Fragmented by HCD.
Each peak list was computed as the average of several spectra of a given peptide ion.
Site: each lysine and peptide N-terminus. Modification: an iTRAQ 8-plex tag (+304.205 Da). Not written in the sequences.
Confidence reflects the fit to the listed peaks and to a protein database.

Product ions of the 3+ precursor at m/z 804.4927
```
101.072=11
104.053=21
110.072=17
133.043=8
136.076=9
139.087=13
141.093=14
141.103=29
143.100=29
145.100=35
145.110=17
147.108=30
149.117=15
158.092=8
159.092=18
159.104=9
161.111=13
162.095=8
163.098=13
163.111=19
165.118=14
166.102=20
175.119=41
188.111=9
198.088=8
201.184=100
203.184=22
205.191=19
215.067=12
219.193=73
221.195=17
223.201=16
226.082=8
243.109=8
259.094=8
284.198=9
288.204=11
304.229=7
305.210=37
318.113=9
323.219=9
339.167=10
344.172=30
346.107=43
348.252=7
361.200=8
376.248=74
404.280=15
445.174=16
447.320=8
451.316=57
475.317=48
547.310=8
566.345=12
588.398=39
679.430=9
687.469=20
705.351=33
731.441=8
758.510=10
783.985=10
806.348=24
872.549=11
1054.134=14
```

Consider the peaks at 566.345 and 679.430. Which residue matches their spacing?
Delta = 113.085; match: leucine or isoleucine (L/I) (residue mass 113.084).

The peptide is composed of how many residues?
The peptide has 15 residues.

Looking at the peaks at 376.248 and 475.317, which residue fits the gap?
The spacing of 99.069 matches valine (V), whose residue mass is 99.068.

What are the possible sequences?
AVLVAGGVEAEKLDK [secure, 99%]

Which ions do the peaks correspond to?
b1	376.25
y1	451.32
b2	475.32
b3	588.40
whole tag	305.21
b4	687.47
y2	566.35
b7	872.55
b5	758.51
internal LVA	284.20
y3	679.43
a2	447.32
a1	348.25

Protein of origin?
DNA-directed RNA polymerase subunit beta (rpoB, P0A8V2), residues 977 to 991.

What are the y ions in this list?
y1, y2 and y3.